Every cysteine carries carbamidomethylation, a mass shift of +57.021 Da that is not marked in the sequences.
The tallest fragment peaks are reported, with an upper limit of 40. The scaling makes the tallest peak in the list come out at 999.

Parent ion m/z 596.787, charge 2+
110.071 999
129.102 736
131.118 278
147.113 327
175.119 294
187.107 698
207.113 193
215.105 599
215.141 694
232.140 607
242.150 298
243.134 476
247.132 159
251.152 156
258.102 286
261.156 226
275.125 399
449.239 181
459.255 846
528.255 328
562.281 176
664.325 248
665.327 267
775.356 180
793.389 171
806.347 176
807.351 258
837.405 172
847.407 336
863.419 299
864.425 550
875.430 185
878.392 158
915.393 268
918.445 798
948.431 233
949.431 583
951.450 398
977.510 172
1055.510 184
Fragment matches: 175.119 = y1 | 232.140 = y2 | 847.407 = y7 | 918.445 = y8 | 1055.510 = y9 | 528.255 = y9++ | 275.125 = b2 | 247.132 = a2 | 110.071 = H immonium
What it could be:
- HHANLCLN(deam)GR 95%
Molecular formula: C48H77N19O15S
Intensity explained: 28%
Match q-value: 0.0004
Protein: Fibrillin-2 (FBN2, F1MTZ4)
Position in protein: 500-509
Neutral mass: 1191.559 Da
Order not fixed by the main ion series: N4-N8

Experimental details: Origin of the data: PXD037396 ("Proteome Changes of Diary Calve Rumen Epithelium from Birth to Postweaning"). The specimen is from Bos taurus. Sample conditions: strain: Holstein; material: rumen epithelium. Proteins were cut into peptides with trypsin. Recorded with HCD fragmentation (instrument: Q Exactive HF).